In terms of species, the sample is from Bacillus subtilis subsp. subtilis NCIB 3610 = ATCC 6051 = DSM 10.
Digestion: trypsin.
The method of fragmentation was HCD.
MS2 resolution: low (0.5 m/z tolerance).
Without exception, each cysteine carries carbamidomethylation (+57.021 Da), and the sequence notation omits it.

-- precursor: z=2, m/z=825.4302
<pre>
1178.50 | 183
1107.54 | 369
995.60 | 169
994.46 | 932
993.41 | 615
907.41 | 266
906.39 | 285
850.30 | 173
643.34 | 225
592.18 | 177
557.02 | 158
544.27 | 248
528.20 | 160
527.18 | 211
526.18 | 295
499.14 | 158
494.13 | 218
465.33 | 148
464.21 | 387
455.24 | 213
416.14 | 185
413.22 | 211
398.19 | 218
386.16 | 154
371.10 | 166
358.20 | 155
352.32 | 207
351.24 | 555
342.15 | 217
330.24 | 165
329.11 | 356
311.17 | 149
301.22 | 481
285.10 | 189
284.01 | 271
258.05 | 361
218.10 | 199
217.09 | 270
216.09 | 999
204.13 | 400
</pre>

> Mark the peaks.
204.13 is y2; 351.24 is y3; 464.21 is y4; 592.18 is y5; 906.39 is y9; 993.41 is y10; 216.09 is b3; 329.11 is b4; 416.14 is b5; 544.27 is b7; 311.17 is b4-18; 398.19 is b5-18; 455.24 is b6-18; 526.18 is b7-18; 301.22 is a4; 465.33 is y4 isotope

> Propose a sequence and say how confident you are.
SAGLSGAISGGAEQLFGK 0.99

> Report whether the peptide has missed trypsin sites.
None.

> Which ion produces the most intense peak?
At m/z 216.09 the ion is b3, which denotes the first 3 residues (SAG), charge 1+.

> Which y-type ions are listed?
y2, y3, y4, y5, y9 and y10.